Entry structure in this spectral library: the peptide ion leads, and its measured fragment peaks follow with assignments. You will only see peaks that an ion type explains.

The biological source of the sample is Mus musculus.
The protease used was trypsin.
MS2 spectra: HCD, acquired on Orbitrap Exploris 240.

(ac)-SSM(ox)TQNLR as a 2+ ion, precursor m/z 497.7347
112.087[9] Imm-R-NH3
158.092[11] y1-NH3
175.119[65] y1
189.087[9] a2
199.071[20] b2-H2O
217.064[5] SM(ox)-H2O internal
230.113[8] TQ internal
235.074[8] SM(ox) internal
271.176[5] y2-NH3
288.203[21] y2
307.174[6] y5-H2O++
344.156[8] TQN internal
385.220[8] y3-NH3
402.245[33] y3
512.294[4] y4-H2O
513.277[17] y4-NH3
530.304[53] y4
613.341[25] y5-H2O
614.328[5] y5-NH3
631.351[100] y5
714.389[19] y6-CH4SO
778.387[7] y6
801.420[12] y7-CH4SO
Match confidence: 99%

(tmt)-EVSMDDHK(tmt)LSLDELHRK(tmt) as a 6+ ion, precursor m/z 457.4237
110.071[49] Imm-H
230.170[100] whole tag
326.709[6] y3-NH3++
331.218[30] a1
335.221[15] y3++
359.213[75] b1
368.120[5] DDH internal
376.276[28] y1
391.763[22] y4++
430.286[8] a2
447.280[10] y5-H2O++
467.580[7] b8+++
513.798[21] y6++
515.350[5] y2-NH3
527.303[6] b3-H2O
545.312[12] b3
566.353[24] y10+++
570.340[20] y7++
610.322[5] b12+++
612.039[12] y11+++
613.855[30] y8++
670.398[32] y9++
688.723[9] y13+++
791.380[6] b5
906.408[10] b6
Match confidence: 99%